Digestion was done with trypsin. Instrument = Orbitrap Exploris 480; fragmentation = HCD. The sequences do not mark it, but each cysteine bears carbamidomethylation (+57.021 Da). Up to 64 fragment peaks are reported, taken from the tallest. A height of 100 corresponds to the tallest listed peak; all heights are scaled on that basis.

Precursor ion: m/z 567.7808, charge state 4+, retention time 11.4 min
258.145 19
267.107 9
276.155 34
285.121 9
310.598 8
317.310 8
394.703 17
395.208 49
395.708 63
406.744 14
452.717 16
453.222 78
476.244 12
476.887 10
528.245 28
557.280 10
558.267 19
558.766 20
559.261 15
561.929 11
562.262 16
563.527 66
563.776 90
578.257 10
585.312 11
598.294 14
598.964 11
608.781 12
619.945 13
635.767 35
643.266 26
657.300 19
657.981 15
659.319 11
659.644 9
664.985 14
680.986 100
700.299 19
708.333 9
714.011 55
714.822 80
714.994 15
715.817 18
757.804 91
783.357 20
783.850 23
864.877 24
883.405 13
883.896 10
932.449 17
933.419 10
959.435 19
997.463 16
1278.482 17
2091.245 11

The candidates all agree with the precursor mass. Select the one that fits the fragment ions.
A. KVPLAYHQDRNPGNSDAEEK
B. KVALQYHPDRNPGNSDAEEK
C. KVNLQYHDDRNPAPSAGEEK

The answer is B, KVALQYHPDRNPGNSDAEEK.

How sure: 0.99
Fragment assignments:
276.155: y2+
476.244: y4+
608.781: y11++
714.822: y13++
476.887: y13+++
783.357: y14++
864.877: y15++
657.300: y17+++
680.986: y18+++
714.011: y19+++
598.294: b16+++
932.449: b17++
664.985: b18+++
258.145: y2-H2O+
563.527: parent-NH3++++
563.776: parent-NH3++++ M+1